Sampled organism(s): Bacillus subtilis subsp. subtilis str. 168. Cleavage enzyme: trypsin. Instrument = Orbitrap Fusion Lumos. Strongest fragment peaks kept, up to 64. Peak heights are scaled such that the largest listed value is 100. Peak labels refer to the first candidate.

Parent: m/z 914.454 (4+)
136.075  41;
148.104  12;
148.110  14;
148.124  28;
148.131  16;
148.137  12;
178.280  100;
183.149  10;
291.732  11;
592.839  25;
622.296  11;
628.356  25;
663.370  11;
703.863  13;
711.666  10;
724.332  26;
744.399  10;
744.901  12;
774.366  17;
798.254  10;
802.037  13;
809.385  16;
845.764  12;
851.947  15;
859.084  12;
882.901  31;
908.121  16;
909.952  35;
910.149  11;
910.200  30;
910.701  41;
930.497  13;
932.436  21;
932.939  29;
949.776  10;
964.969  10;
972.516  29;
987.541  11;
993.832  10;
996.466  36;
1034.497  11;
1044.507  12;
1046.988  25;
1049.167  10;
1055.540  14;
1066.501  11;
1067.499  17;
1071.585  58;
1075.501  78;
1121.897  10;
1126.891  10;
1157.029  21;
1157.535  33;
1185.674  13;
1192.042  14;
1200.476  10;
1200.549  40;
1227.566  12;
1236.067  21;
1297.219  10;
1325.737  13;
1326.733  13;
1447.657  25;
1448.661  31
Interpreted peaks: {"136.075": "Imm-Y", "183.149": "a2", "724.332": "y12^2", "809.385": "y14^2", "882.901": "y15^2", "909.952": "precursor-18^4", "910.200": "precursor-17^4", "932.436": "y16^2", "932.939": "y16^2 iso1", "972.516": "b8", "996.466": "y18^2", "1046.988": "y19^2", "1049.167": "y29^3", "1066.501": "y20-18^2", "1071.585": "b9", "1075.501": "y20^2", "1157.029": "y21^2", "1157.535": "y21^2 iso1", "1192.042": "y22-17^2", "1200.549": "y22^2", "1236.067": "y23^2", "1447.657": "y12", "1448.661": "y12 iso1"}
Best candidate: LPIWIADYVLASYGTGAVM(ox)AVPGHDERDFEFAK - fairly high
PTMs: oxidation on M19
Elemental formula: C169H248N40O49S
Explained intensity: 51%
Bond coverage: 13 of 32
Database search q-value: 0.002
Taxon: Bacillus subtilis
Observed mass: 3653.787 Da
Order not shown by the fragments: L1-W4, I5-Y8, G16-A17, A20-V21, P22-K33